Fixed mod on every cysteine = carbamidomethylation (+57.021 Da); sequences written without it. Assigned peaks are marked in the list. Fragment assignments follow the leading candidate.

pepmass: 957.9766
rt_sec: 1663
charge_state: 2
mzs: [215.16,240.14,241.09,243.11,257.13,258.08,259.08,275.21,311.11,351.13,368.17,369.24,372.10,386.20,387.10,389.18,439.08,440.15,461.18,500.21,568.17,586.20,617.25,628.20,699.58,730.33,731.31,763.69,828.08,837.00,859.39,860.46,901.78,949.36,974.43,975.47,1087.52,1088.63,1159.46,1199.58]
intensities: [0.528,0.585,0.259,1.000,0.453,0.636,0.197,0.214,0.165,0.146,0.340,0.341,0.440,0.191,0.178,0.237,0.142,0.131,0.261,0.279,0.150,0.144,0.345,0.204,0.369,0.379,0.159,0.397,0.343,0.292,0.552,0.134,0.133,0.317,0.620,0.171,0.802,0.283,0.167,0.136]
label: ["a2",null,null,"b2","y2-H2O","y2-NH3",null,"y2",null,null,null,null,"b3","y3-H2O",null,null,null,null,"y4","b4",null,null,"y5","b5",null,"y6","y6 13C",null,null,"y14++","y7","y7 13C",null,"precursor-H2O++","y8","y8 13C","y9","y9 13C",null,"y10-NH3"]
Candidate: IEEQQAELDEIRGEQK (secure, 99%)
Elemental formula: C79H131N23O32; Protein match: Peptide chain release factor 2 (prfB, P28367); Position in protein: 299-314; Organism: Bacillus subtilis; Neutral mass: 1913.939 Da

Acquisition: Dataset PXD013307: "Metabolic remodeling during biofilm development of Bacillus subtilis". The specimen is from Bacillus subtilis subsp. subtilis NCIB 3610 = ATCC 6051 = DSM 10. Sample details: strain: NCIB 3610; material: pellicle biofilm cells; time: 28 h. Proteins were digested with trypsin. Fragmentation by HCD. Expect fragment mass errors of up to 0.5 m/z.